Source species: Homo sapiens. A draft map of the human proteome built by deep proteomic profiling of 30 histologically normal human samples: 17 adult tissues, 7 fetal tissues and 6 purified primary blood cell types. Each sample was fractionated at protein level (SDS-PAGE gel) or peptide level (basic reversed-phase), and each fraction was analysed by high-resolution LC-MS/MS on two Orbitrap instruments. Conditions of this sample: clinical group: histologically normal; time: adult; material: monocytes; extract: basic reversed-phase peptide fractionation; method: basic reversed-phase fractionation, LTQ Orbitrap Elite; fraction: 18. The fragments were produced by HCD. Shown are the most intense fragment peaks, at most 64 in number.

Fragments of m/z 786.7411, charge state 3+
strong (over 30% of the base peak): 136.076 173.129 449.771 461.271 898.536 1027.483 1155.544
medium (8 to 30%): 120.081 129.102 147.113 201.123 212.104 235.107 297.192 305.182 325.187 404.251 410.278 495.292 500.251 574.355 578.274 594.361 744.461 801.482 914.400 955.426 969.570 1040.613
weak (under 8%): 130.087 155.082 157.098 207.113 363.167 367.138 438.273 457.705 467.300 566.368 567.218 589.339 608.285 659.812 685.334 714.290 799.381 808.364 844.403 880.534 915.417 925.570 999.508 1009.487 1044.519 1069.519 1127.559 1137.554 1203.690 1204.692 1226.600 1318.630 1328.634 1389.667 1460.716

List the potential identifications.
SLFAEHNDLQYAAPGGLIGVGTK - almost certain

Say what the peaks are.
m/z 147.113: y1
m/z 305.182: y3
m/z 404.251: y4
m/z 461.271: y5
m/z 574.355: y6
m/z 744.461: y8
m/z 801.482: y9
m/z 898.536: y10
m/z 449.771: y10++
m/z 969.570: y11
m/z 1040.613: y12
m/z 1203.690: y13
m/z 201.123: b2
m/z 685.334: b6
m/z 799.381: b7
m/z 914.400: b8
m/z 457.705: b8++
m/z 1027.483: b9
m/z 1155.544: b10
m/z 578.274: b10++
m/z 659.812: b11++
m/z 129.102: y1-H2O
m/z 130.087: y1-NH3
m/z 880.534: y10-H2O
m/z 1009.487: b9-H2O
m/z 173.129: a2
m/z 155.082: int. PG
m/z 157.098: int. GV
m/z 207.113: int. YA-CO
m/z 212.104: int. PGG
m/z 235.107: int. YA
m/z 325.187: int. PGGL
m/z 363.167: int. QYA
m/z 367.138: int. HND
m/z 438.273: int. PGGLI
m/z 495.292: int. PGGLIG
m/z 120.081: immonium F
m/z 136.076: immonium Y
m/z 1204.692: y13 isotope

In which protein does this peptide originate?
Eukaryotic translation initiation factor 2 subunit 3B (EIF2S3B, Q2VIR3), residues 320 to 342 (not unique: other genes encoding it, 1).

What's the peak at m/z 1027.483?
The signal at m/z 1027.483 is annotated b9: the first 9 residues (SLFAEHNDL), charge 1+.

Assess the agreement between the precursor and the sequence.
We calculate m/z 786.7411, so the error is 0.0 ppm.

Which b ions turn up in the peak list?
b2, b6, b7, b8, b9, b10 and b11.